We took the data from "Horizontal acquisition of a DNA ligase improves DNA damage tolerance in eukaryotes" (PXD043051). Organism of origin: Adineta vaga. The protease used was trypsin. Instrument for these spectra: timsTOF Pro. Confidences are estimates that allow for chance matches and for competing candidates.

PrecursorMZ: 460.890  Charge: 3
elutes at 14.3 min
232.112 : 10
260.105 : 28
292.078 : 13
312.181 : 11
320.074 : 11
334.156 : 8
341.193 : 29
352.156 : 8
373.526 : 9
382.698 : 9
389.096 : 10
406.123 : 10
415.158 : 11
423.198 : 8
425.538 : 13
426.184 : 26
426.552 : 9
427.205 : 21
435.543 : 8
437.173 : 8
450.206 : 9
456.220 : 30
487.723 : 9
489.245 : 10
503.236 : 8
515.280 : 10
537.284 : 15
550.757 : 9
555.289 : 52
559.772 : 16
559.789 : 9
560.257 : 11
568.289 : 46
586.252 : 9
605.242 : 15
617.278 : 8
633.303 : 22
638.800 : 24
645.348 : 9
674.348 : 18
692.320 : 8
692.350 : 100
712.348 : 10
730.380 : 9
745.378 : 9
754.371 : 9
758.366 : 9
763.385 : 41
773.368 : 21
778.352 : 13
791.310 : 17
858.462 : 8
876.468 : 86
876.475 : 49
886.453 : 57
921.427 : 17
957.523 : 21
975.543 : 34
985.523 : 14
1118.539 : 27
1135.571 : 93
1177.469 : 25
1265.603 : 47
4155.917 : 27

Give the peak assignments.
341.193 [y(3)] | 456.220 [y(4)] | 555.289 [y(5)] | 692.350 [y(6)] | 763.385 [y(7)] | 876.468 [y(8)] | 975.543 [y(9)] | 1135.571 [y(10)] | 568.289 [y(10)²⁺] | 406.123 [b(3)] | 537.284 [y(5)-H2O] | 745.378 [y(7)-H2O] | 858.462 [y(8)-H2O] | 957.523 [y(9)-H2O] | 1118.539 [y(10)-NH3] | 559.772 [y(10)-NH3²⁺] | 389.096 [b(3)-NH3] | 232.112 [internal-C[Carbamidomethyl]V-CO] | 260.105 [internal-C[Carbamidomethyl]V] | 292.078 [internal-MC[Carbamidomethyl]] | 423.198 [internal-AHVD]

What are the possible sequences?
NMC[Carbamidomethyl]VIAHVDHGK 0.99

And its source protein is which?
Uncharacterized protein (EDS130_LOCUS19286, A0A814N8X7, Adineta ricciae), residues 1314 to 1325 (shared; other genes: 8).